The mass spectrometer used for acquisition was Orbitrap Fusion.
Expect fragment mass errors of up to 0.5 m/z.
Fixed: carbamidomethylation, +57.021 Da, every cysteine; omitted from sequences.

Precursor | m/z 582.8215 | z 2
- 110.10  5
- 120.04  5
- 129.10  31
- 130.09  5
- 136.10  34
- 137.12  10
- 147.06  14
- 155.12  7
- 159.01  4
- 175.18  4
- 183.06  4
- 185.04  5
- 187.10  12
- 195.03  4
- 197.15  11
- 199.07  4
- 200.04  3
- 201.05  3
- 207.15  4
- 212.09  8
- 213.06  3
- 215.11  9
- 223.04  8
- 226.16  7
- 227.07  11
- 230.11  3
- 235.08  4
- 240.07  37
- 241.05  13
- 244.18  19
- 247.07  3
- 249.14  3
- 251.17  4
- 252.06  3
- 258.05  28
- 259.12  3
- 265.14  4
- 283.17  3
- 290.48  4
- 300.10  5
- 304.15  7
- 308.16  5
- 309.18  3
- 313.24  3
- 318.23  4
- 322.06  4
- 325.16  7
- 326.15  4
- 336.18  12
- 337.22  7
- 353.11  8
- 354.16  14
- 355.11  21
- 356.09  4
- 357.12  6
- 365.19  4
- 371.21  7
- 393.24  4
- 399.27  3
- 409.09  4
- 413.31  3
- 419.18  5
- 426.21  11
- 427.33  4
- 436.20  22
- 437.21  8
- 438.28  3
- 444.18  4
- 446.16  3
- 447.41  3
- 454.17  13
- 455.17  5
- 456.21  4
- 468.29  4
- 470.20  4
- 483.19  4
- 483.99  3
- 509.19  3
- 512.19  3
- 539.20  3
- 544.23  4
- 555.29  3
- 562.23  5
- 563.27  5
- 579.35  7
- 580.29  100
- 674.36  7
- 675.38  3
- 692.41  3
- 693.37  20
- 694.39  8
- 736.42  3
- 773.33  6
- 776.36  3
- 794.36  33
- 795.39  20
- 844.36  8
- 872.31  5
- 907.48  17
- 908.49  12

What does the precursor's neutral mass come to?
(m/z − 1.00728) × 2 = 1163.628 Da.

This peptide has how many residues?
10 residues long.

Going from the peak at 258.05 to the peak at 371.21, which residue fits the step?
Peak-to-peak difference 113.16; matches leucine or isoleucine (L/I), residue mass 113.08.

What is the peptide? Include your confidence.
1) EQITLPEQAK(+8.01) | secure, 99%

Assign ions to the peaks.
155.12: y1; 226.16: y2; 483.19: y4; 580.29: y5; 693.37: y6; 794.36: y7; 907.48: y8; 258.05: b2; 371.21: b3; 336.18: y3-18; 562.23: y5-18; 776.36: y7-18; 240.07: b2-18; 353.11: b3-18; 454.17: b4-18; 230.11: a2; 444.18: a4; 354.16: y3 or b3-17; 694.39: y6 13C; 795.39: y7 13C; 908.49: y8 13C

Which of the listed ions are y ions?
y1, y2, y4, y5, y6, y7 and y8.